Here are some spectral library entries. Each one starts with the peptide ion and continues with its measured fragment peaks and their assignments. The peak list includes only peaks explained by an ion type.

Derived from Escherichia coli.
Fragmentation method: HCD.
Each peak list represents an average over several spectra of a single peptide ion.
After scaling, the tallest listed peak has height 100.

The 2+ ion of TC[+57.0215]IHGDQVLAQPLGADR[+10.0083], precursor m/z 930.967
mass 101.0712 | i 9 | ann imm(Q)
mass 110.0714 | i 100 | ann imm(H)
mass 185.1271 | i 31 | ann y1
mass 262.0854 | i 22 | ann b2
mass 310.1152 | i 5 | ann internal-HGD
mass 423.1984 | i 16 | ann internal-IHGD
mass 428.2116 | i 6 | ann y4
mass 438.1725 | i 5 | ann internal-HGDQ
mass 484.2324 | i 5 | ann a4
mass 512.2281 | i 4 | ann b4
mass 638.3489 | i 22 | ann y6
mass 684.2752 | i 4 | ann b6
mass 766.4076 | i 5 | ann y7
mass 812.3344 | i 4 | ann b7
mass 837.4440 | i 11 | ann y8
mass 1049.5958 | i 8 | ann y10
mass 1160.6321 | i 6 | ann y11-NH3
mass 1177.6545 | i 8 | ann y11
mass 1292.6719 | i 4 | ann y12
mass 1349.7047 | i 18 | ann y13
Match confidence: 99%